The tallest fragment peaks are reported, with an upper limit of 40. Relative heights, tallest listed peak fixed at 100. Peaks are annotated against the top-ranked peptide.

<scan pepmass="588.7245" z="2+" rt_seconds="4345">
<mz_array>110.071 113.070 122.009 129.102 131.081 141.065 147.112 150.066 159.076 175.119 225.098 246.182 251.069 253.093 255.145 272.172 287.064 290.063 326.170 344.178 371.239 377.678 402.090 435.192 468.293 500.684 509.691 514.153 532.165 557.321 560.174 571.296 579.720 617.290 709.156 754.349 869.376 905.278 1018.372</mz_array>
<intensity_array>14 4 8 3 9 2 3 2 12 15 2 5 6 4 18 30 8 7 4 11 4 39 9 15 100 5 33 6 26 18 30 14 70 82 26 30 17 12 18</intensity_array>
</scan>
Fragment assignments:
175.12: y1
272.17: y2
371.24: y3
468.29: y4
617.29: y5
754.35: y6
377.68: y6++
869.38: y7
435.19: y7++
1018.37: y8
509.69: y8++
159.08: b2
709.16: b6
905.28: b8
255.15: y2-NH3
500.68: y8-H2O++
141.07: b2-H2O
290.06: b3-H2O
131.08: a2
579.72: parent-H2O++
225.10: DH-CO internal
253.09: DH internal
287.06: HC[Methylthio] internal
402.09: C[Methylthio]DH internal
110.07: imm H
ID: GTC[Methylthio]DHC[Methylthio]PVPR (firm, 99%)
Explained intensity: 80% | Backbone bonds with an ion: 8 of 9 | Stretches of unproven order: G1-T2

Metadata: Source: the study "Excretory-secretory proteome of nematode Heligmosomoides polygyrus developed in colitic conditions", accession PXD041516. The origin of the sample is Heligmosomoides polygyrus bakeri. Recorded for this sample: material: excretory-secretory products; time: L4 stage (6 days post infection). Digestion: trypsin. Instrument for these spectra: LTQ Orbitrap Elite.